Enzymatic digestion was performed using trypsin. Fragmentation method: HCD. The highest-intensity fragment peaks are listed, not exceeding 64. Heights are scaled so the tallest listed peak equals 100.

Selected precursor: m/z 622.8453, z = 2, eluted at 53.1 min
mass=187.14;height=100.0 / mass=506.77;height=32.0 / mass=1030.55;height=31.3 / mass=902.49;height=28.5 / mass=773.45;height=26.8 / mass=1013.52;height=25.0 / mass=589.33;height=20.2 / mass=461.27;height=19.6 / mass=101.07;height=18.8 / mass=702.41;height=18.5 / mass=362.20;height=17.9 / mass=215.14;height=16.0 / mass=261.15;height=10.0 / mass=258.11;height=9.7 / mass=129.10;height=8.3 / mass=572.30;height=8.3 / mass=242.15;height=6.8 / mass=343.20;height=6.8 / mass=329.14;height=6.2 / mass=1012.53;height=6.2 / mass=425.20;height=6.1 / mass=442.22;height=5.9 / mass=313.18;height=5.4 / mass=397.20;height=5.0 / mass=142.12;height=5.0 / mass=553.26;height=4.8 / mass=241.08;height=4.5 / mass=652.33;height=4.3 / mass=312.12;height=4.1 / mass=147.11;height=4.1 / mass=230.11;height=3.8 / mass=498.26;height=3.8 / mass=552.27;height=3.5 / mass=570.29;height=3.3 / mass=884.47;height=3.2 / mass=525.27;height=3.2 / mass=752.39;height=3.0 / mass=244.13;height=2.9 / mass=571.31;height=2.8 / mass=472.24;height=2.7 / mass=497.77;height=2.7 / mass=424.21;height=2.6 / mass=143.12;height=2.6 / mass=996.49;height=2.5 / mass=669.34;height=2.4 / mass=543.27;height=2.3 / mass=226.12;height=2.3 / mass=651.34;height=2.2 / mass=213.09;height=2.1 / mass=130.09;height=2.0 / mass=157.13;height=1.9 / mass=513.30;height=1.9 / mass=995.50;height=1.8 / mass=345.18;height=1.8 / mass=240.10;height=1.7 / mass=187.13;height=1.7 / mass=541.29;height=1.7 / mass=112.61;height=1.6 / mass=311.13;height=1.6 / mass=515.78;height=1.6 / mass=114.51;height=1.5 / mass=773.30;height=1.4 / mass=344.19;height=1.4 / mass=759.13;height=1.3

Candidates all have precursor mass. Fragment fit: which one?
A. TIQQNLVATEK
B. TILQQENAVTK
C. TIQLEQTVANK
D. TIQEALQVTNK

D, namely TIQEALQVTNK. Matched ions (b and y): 6 for A, 4 for B, 7 for C and 14 for D.

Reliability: 99%
Marked peaks: imm(Q) 101.07, y1-H2O 129.10, y1-NH3 130.09, y1 147.11, a2 187.14, b2 215.14, internal-QE-CO 230.11, internal-QE-H2O 240.10, internal-IQ 242.15, y2-NH3 244.13, internal-QE 258.11, y2 261.15, internal-QEA-H2O 311.13, internal-ALQ 313.18, internal-QEA 329.14, b3 343.20, y3-H2O 344.19, y3-NH3 345.18, y3 362.20, y4 461.27, b4 472.24, y9-H2O 2+ 506.77, y9 2+ 515.78, b5-H2O 525.27, b5 543.27, y5-H2O 571.31, y5-NH3 572.30, y5 589.33, y6 702.41, y7 773.45, y8 902.49, y9-H2O 1012.53, y9-NH3 1013.52, y9 1030.55